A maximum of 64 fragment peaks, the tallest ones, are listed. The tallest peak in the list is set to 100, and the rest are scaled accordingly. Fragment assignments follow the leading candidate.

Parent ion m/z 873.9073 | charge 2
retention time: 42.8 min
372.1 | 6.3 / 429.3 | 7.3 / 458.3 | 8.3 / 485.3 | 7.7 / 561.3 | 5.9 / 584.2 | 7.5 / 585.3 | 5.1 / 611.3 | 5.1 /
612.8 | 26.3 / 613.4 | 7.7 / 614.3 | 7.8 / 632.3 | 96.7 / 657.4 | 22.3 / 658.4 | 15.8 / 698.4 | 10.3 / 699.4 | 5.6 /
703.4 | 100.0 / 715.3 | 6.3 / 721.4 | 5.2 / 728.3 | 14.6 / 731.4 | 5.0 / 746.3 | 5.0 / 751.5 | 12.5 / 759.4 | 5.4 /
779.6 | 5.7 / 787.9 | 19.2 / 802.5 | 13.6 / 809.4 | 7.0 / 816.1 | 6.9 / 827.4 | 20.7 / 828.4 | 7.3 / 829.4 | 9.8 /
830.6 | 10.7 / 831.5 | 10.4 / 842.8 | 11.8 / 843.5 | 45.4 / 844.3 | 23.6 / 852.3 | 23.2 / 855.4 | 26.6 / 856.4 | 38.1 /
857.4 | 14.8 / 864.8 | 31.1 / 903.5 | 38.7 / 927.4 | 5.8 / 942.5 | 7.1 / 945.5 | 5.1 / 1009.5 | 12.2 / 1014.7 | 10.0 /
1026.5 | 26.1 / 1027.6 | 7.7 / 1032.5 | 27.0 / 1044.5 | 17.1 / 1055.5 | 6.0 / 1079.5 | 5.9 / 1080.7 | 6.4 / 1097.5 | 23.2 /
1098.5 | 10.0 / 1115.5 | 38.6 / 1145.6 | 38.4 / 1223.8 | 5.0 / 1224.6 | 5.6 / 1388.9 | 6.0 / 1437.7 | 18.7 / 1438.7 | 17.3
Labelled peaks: 632.3 [y6+], 703.4 [y7+ +A], 802.5 [y8+ +V], 903.5 [y9+ +T], 1032.5 [y10+ +E], 1145.6 [y11+ +L], 759.4 [y15++], 715.3 [b7+], 945.5 [b9+ +ET], 1044.5 [b10+ +V], 1115.5 [b11+ +A], 614.3 [y6-H2O+], 657.4 [y13-H2O++], 485.3 [b5-H2O+], 584.2 [b6-H2O+], 698.4 [b7-NH3+], 827.4 [b8-NH3+], 927.4 [b9-H2O+], 1026.5 [b10-H2O+], 1097.5 [b11-H2O+], 864.8 [parent-H2O++], 699.4 [b7-NH3+ iso1], 828.4 [b8-NH3+ iso1], 1027.6 [b10-H2O+ iso1]
Call: DNEGSVLETVAPSDEGK
ID confidence: firm
PTMs: none; Chemical formula: C71H115N19O32; Theoretical neutral mass: 1745.7956 Da; Mass error: +2.6 ppm; Matched intensity: 54%; Cleavages seen: 7 of 16; Protein's organism: Acidithiobacillus caldus

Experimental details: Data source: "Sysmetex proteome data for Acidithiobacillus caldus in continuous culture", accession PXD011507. Sample source (organism): Acidithiobacillus caldus. Protease used: trypsin. Instrument and fragmentation method: LTQ Orbitrap Elite, CID. MS2 resolution: low (0.5 m/z tolerance).